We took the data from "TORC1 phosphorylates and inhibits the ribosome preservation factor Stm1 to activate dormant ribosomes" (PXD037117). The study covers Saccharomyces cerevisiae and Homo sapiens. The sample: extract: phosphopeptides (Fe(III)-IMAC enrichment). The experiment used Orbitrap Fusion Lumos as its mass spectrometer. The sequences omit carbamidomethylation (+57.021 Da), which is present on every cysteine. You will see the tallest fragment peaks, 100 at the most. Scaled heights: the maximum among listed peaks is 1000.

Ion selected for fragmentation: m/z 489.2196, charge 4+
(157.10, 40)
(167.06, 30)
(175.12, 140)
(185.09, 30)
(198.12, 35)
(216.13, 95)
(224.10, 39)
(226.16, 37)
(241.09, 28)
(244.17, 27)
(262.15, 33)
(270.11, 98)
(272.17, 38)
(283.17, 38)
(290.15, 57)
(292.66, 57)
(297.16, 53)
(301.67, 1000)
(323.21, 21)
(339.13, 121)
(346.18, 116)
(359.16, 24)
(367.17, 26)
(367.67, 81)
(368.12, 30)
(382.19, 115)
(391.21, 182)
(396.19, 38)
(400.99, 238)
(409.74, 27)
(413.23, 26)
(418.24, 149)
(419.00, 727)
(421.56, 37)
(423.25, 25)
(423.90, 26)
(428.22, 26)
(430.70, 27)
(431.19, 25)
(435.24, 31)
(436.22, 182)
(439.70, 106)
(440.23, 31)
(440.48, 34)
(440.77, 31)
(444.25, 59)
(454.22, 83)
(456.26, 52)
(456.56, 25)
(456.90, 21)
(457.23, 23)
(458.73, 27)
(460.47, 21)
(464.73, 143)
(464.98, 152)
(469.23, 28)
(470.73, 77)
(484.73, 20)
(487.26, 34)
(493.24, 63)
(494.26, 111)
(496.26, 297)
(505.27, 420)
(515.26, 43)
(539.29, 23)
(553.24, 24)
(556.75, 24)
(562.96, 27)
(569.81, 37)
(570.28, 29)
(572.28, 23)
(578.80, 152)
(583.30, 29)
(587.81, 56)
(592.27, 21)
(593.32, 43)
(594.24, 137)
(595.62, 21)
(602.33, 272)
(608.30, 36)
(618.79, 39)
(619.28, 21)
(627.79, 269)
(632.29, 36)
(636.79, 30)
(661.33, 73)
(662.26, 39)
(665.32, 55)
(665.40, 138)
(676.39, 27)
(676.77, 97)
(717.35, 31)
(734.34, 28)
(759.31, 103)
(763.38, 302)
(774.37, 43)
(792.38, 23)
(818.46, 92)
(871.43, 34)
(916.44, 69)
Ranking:
1. AANRT(ph)PPKS(ph)PGDPSKDR (prob. 0.99)
Modified residues: phosphorylation on T5 and phosphorylation on S9 | Theoretical neutral mass: 1952.8507 Da | Backbone bonds with an ion: 12 of 16 | Measured neutral mass: 1952.849 Da | Residues the ladder does not order: A1-R4, P7-K8
Fragment annotation:
m/z 157.10: int(PS-CO)
m/z 175.12: y1
m/z 185.09: int(PS)
m/z 198.12: int(SK-H2O)
m/z 216.13: int(SK)
m/z 226.16: int(PK)
m/z 270.11: int(PGD)
m/z 290.15: y2
m/z 292.66: y5-H2O++
m/z 297.16: b6-H3PO4++
m/z 301.67: y5++
m/z 323.21: int(PPK)
m/z 409.74: b8-H3PO4++
m/z 413.23: b4
m/z 418.24: y3
m/z 428.22: int(DPSK)
m/z 436.22: y8++
m/z 454.22: y12+++
m/z 458.73: b8++
m/z 464.73: parent-H3PO4++++
m/z 464.98: parent-H3PO4++++ iso1
m/z 470.73: y9-H3PO4++
m/z 487.26: y4-H2O
m/z 493.24: b9-H3PO4++
m/z 496.26: b5-H3PO4
m/z 505.27: y4
m/z 570.28: b11-H3PO4++
m/z 583.30: y11-H3PO4++
m/z 593.32: b6-H3PO4
m/z 594.24: b5
m/z 602.33: y5
m/z 627.79: b12-H3PO4++
m/z 632.29: y11++
m/z 662.26: int(PKS(ph)PGD)
m/z 676.77: b12++
m/z 717.35: y6
m/z 774.37: y7
m/z 818.46: b8-H3PO4
m/z 871.43: y8
m/z 916.44: b8